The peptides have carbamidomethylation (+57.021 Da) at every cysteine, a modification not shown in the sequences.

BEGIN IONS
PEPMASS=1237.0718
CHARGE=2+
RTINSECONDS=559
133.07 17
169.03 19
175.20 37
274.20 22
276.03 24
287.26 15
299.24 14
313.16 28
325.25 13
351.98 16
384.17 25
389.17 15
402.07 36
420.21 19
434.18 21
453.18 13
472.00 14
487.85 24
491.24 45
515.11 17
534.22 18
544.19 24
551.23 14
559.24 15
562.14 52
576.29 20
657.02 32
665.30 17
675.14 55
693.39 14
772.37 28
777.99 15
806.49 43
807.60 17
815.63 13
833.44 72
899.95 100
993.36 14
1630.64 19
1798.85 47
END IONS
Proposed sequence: LCDGSAAPASSVGGHLCGTLAGCVR - confident
Molecular formula: C99H165N33O35S3; Calculated monoisotopic mass: 2472.1308 Da; Measured neutral mass: 2472.129 Da
Explained peaks:
175.20	y1
434.18	y3
491.24	y4
562.14	y5
833.44	y8
993.36	y9
1630.64	y16
1798.85	y18
389.17	b3
772.37	b8
544.19	y5-H2O
515.11	b5-H2O
576.29	a6
274.20	y2 or b2
675.14	b7 or y6
899.95	y18^2+ or b19^2+

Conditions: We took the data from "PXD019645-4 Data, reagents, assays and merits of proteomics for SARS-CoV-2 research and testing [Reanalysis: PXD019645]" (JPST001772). The proteins were cleaved with trypsin. The mass spectrometer used for acquisition was Orbitrap Fusion Lumos. Low-resolution MS/MS; allow 0.5 m/z on fragment masses.